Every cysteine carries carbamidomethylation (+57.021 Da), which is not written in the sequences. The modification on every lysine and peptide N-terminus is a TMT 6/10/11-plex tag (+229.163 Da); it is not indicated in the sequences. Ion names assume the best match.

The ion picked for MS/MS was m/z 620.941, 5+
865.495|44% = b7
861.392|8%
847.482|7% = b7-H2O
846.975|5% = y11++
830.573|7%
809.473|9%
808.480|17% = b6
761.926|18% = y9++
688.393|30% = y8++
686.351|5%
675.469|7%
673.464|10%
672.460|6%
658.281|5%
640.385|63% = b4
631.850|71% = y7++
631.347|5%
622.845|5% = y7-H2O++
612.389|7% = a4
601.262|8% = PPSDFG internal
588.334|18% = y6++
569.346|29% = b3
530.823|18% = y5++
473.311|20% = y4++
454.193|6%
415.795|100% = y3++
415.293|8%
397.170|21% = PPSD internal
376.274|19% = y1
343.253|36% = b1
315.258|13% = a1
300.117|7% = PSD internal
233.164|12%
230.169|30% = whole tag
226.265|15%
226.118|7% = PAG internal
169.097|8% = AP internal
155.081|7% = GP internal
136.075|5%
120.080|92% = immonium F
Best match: IPEAPAGPPSDFGLFLSDDDPKK
Conf.: 0.99
Formula: C134[13C]12H225N28[15N]3O42
Calculated mass: 3099.6737 Da
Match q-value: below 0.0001
Protein: Talin-1 (TLN1, Q9Y490)
Measured neutral mass: 3099.669 Da
Stretches of unproven order: P2-E3, P5-A6, P8-F12, G13-L14, P21-K22

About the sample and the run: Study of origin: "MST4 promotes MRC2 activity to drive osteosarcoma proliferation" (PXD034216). This one is from Homo sapiens. Sample details: strain: SaOS-2; material: osteosarcoma cells; tmt mix: MST4 overexpression and empty vector control, three replicates each. Digestion was done with trypsin. Setup: Orbitrap Fusion, HCD.